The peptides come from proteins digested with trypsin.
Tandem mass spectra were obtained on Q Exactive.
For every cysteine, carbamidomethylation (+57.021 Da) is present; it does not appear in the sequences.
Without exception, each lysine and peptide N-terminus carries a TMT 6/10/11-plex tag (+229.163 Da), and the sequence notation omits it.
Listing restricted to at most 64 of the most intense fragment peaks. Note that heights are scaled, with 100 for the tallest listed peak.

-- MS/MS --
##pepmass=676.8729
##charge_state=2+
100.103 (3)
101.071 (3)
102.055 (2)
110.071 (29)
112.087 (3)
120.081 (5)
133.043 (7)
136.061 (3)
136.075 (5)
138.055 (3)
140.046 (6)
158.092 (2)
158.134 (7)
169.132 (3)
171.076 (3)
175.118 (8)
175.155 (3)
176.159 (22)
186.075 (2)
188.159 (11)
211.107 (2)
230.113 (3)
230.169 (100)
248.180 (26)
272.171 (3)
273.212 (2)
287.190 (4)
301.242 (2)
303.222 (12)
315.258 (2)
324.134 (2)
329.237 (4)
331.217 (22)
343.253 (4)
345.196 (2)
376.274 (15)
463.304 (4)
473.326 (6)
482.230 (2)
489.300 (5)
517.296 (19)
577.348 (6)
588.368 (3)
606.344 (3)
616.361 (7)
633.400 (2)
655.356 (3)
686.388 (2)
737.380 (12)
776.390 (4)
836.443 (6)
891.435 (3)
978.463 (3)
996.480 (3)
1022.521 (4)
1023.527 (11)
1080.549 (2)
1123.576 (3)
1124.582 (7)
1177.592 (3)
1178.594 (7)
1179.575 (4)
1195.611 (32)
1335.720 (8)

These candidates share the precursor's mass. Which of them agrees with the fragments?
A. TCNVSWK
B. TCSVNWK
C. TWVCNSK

C fits best. Matching b and y ions: 3 for A, 3 for B and 10 for C.

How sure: secure, 99%
Identified fragments:
- y1 +K, 376.274
- y2 +S, 463.304
- y3 +N, 577.348
- y4 +C, 737.380
- y5 +V, 836.443
- y6 +W, 1022.521
- b1 +T, 331.217
- b2 +W, 517.296
- b3 +V, 616.361
- b4 +C, 776.390
- a1, 303.222
- a2, 489.300
- a3, 588.368
- Imm-C(cam), 133.043
- tag ion, 230.169